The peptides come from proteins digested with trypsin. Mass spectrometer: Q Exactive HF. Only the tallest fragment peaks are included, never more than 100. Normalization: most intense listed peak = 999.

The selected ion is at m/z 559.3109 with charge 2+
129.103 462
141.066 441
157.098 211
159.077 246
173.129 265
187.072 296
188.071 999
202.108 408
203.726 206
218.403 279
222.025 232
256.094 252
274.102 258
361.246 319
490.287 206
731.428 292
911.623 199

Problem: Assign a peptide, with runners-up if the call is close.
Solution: ADSLGLAELTK
Posterior probability: 99%
Alternatives: none close

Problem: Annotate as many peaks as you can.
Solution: y1-H2O at 129.103, a2 at 159.077, b2 at 187.072, b3-H2O at 256.094, b3 at 274.102, y3 at 361.246, y4 at 490.287, y7 at 731.428

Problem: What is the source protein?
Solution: Uncharacterized protein (ALT_7902, A0AAN4TDK9, Aspergillus lentulus), residues 267 to 277 (not unique: other genes encoding it, 2).

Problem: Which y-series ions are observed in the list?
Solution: y3, y4 and y7.